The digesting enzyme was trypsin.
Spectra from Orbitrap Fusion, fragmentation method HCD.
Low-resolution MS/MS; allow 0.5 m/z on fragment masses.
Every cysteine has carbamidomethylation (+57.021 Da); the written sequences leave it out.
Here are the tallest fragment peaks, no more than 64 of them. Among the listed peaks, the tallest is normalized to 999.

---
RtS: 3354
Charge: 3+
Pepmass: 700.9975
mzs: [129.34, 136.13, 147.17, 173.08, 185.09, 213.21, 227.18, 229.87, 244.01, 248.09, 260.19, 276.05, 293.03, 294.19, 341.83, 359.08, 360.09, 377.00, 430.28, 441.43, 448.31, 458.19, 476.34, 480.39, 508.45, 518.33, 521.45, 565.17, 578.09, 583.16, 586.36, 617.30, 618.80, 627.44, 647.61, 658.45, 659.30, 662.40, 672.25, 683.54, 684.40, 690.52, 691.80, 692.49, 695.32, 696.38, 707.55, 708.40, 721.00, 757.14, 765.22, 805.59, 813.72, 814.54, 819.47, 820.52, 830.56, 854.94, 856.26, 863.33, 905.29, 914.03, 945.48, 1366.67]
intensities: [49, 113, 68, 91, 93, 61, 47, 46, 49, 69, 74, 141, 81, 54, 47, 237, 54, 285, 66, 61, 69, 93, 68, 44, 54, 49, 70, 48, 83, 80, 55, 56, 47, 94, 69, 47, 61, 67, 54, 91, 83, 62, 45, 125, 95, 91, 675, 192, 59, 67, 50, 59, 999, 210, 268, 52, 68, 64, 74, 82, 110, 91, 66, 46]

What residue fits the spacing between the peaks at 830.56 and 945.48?
The separation is 114.92, consistent with aspartate (D) at residue mass 115.03.

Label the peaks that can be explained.
147.17	y1+
248.09	a2+
260.19	y2+
276.05	b2+
359.08	b3-H2O+ or y9+++
377.00	b3+
627.44	b11-H2O++
695.32	p-H2O+++
707.55	y12++
813.72	y14++
830.56	y7+
863.33	y15++
945.48	y8+

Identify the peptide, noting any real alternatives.
1. CDTVPDPEIEDDRDAIIK	very strong